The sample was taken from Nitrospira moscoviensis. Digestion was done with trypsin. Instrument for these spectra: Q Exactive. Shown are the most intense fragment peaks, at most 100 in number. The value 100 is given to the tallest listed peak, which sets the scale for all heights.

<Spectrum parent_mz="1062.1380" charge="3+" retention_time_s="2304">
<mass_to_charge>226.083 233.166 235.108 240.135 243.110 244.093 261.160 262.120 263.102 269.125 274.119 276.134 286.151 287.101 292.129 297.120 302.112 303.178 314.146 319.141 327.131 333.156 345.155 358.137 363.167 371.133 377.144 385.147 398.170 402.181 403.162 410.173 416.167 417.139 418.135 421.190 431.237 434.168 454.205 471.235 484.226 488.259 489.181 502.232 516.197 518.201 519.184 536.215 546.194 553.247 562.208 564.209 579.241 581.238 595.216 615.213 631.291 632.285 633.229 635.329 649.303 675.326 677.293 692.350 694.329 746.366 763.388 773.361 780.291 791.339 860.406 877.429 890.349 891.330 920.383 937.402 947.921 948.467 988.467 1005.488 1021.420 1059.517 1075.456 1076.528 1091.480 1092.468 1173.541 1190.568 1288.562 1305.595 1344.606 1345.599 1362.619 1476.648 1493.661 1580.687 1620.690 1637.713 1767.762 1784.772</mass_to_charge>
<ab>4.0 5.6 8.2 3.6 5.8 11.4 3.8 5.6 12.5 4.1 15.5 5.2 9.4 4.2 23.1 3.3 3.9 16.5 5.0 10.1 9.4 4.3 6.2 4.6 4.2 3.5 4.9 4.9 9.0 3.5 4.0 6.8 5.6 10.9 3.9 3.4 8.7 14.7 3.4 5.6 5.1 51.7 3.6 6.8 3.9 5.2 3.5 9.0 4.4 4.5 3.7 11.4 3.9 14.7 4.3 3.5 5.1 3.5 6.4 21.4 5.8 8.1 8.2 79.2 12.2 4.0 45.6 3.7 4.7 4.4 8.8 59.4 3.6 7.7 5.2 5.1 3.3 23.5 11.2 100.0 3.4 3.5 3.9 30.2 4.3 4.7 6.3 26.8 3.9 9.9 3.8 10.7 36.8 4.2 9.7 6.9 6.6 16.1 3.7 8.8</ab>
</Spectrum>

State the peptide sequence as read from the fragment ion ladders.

The precursor's neutral mass is 3183.392 Da, given m/z 1062.1380 and charge 3+.

y ions read from the C-terminal end; the starting point is water plus a proton (19.018):
y2 303.178: +284.160 = possibly Q + R
y3 431.237: +128.059 = Q
y4 488.259: +57.022 = G
y5 635.329: +147.070 = F
y6 692.350: +57.021 = G
y7 763.388: +71.038 = A
y8 877.429: +114.041 = N
y9 948.467: +71.038 = A
y10 1005.488: +57.021 = G
y11 1076.528: +71.040 = A
y12 1190.568: +114.040 = N
y13 1305.595: +115.027 = D
y14 1362.619: +57.024 = G
y15 1493.661: +131.042 = M
y16 1580.687: +87.026 = S
y17 1637.713: +57.026 = G
y18 1784.772: +147.059 = F
Gap from the last y ion to MH+: 1399.63 = an open gap

b-ion ladder, read starting at the N-terminus, from a single proton (1.007):
b? 319.141: +318.134 = an open gap
b? 434.168: +115.027 = D
b? 581.238: +147.070 = F
b? 937.402: +356.164 = an open gap

Given the precursor mass, the b ion at 937.402 and the y ion at 1784.772 break bonds that are 463.23 apart: an open gap

Result: (318.134 Da)DF(356.164 Da)(463.23 Da)FGSMGDNAGANAGFGQ(284.160 Da), incomplete where a mass is shown.

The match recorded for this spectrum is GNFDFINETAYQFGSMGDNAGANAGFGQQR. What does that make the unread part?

318.134: GNF, 318.133 by calculation
356.164: INE, 356.170 by calculation
463.23: TAYQ, 463.207 by calculation
284.160: QR, 284.160 by calculation
Its calculated mass is 3183.374 Da, and the precursor gives 3183.392.

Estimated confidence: very strong
Fragment annotation: 1005.49 [y10], 692.35 [y6], 877.43 [y8], 488.26 [y4], 763.39 [y7], 1362.62 [y14], 1076.53 [y11], 1190.57 [y12], 948.47 [y9], 292.13 [internal-YQ], 635.33 [y5], 303.18 [y2], 1637.71 [y17], 581.24 [b5], 434.17 [b4], 263.10 [internal-FD], 244.09 [internal-NE], 564.21 [b5-NH3], 988.47 [y10-NH3], 417.14 [b4-NH3], 1345.60 [y14-NH3], 319.14 [b3], 1305.60 [y13], 1493.66 [y15], 286.15 [y2-NH3], 860.41 [y8-NH3], 1784.77 [y18], 431.24 [y3], 235.11 [internal-AY], 677.29 [b6-NH3], 675.33 [y6-NH3], 1580.69 [y16], 410.17 [internal-FDF], 1620.69 [y17-NH3], 1173.54 [y12-NH3], 243.11 [internal-NAG], 262.12 [internal-NF], 233.17 [internal-FI-CO], 471.24 [y4-NH3], 276.13 [internal-QF], 920.38 [b8-NH3], 937.40 [b8], 314.15 [internal-GQQ], 377.14 [internal-NFD], 1092.47 [b10-NH3], 358.14 [internal-GDNA], 791.34 [b7-NH3], 1091.48 [b10-H2O], 333.16 [internal-QFG], 363.17 [internal-AYQ], 287.10 [internal-GDN], 226.08 [internal-NE-H2O], 746.37 [y7-NH3], 1288.56 [y13-NH3], 302.11 [b3-NH3], 261.16 [internal-FI], 1344.61 [y14-H2O], 1767.76 [y18-NH3], 1021.42 [b9-NH3], 947.92 [y19-H2O 2+]